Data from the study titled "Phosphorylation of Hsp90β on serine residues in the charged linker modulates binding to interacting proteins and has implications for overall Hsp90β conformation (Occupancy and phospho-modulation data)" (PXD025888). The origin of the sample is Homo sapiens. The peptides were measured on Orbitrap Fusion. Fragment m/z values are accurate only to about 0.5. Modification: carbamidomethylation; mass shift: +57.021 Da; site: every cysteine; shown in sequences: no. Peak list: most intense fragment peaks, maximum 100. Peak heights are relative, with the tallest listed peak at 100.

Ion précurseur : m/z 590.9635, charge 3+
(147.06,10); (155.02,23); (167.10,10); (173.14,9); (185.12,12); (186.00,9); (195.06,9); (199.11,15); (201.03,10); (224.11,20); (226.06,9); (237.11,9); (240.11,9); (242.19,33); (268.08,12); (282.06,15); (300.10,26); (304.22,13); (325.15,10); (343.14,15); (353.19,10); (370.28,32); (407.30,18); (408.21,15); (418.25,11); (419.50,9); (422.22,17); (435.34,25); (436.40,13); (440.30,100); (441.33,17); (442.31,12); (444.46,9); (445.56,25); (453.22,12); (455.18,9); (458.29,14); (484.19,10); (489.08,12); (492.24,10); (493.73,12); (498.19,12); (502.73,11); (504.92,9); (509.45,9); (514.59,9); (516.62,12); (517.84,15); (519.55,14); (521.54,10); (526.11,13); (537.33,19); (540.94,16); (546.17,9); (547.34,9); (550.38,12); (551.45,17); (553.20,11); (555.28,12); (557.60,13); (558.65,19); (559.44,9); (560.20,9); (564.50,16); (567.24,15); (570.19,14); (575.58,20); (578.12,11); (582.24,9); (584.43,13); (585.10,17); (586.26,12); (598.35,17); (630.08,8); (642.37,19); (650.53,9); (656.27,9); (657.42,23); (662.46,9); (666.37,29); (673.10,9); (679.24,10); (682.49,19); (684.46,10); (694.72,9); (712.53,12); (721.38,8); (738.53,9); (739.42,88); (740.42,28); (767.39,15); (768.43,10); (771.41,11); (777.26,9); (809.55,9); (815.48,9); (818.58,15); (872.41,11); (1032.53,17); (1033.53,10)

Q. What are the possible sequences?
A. K(+8)GQIK(+8)EDGCPSDPTSK(+8)
ID confidence: 0.99

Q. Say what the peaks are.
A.
ion	m/z
y2	242.19
b3-H2O	304.22
y3	343.14
y7²⁺	370.28
b4-NH3	418.25
b4	435.34
y4	440.30
y4 13C	441.33
y5-H2O	537.33
y5	555.28
y6	642.37
b12²⁺	666.37
b6-H2O	682.49
y7-H2O	721.38
y7	739.42
y7 13C	740.42
b7	815.48
b9	1032.53
b9 13C	1033.53